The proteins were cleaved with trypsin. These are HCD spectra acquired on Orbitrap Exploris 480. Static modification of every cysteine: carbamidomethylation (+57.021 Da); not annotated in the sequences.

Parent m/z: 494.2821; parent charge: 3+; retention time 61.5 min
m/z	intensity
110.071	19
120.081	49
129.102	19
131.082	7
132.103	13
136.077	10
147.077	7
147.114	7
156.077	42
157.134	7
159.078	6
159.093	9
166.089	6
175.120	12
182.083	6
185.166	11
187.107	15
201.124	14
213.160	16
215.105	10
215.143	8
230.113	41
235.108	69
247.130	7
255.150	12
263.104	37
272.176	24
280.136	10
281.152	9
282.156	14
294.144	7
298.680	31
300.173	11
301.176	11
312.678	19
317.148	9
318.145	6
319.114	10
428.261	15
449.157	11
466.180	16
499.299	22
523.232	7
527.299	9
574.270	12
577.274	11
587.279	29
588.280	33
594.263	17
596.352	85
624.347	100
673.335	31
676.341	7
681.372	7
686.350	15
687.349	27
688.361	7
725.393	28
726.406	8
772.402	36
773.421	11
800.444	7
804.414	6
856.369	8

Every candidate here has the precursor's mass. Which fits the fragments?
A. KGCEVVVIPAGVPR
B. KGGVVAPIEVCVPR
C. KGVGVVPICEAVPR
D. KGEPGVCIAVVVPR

A

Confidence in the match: almost certain
Ions assigned: 596.352 = y6+; 772.402 = b7+; 673.335 = b6+; 298.680 = y6++; 272.176 = y2+; 499.299 = y5+; 428.261 = y4+; 255.150 = y2-NH3+; 175.120 = y1+; 574.270 = b5+; 527.299 = b10++